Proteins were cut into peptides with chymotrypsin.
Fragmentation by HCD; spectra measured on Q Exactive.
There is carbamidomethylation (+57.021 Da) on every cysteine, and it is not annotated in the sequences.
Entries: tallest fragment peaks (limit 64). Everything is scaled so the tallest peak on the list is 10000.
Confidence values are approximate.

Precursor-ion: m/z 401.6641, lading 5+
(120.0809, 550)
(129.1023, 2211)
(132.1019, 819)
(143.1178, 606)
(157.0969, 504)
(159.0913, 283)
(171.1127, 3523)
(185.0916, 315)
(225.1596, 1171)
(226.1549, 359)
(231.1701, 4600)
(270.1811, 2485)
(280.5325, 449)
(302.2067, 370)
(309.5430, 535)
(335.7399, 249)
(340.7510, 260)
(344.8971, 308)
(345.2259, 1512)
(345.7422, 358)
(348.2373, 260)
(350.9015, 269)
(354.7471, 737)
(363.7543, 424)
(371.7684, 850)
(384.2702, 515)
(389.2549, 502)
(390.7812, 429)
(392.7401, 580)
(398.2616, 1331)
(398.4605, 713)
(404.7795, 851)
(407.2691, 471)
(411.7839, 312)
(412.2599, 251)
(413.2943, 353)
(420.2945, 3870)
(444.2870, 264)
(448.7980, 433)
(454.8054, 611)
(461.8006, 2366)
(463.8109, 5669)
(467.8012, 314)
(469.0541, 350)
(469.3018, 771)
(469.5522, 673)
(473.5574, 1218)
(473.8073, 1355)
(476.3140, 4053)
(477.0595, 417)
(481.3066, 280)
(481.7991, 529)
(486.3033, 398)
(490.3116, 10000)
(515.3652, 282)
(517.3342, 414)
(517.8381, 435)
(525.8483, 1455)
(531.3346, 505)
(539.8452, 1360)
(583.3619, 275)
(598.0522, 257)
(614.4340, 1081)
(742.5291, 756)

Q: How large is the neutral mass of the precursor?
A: 2003.284 Da [(m/z − 1.00728) × 5].

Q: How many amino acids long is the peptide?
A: 18 residues.

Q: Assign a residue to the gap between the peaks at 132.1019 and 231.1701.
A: Taking the difference yields 99.0682, in agreement with valine (V), residue mass 99.0684.

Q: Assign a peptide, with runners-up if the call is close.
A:
1. VIRIRGINGVSPKVRKVL	near certain

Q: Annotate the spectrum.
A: y1 = 132.1019; y2 = 231.1701; y4 = 515.3652; y5 = 614.4340; y6 = 742.5291; y6^2+ = 371.7684; y7^2+ = 420.2945; y7^3+ = 280.5325; y8^2+ = 463.8109; y8^3+ = 309.5430; y16^3+ = 598.0522; b6^2+ = 348.2373; b7^2+ = 404.7795; b8^2+ = 461.8006; b9^2+ = 490.3116; b10^2+ = 539.8452; b11^2+ = 583.3619; y7-NH3^2+ = 411.7839; y8-H2O^2+ = 454.8054; b9-H2O^2+ = 481.3066; b9-NH3^2+ = 481.7991; b10-NH3^2+ = 531.3346; p-NH3^5+ = 398.2616; int. GV-CO = 129.1023; int. GI-CO = 143.1178; int. GV = 157.0969; int. GI = 171.1127; int. SP = 185.0916; int. PK = 226.1549; int. KVR = 384.2702; p-NH3^5+ M+1 = 398.4605

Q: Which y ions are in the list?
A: y1, y2, y4, y5, y6, y7, y8 and y16.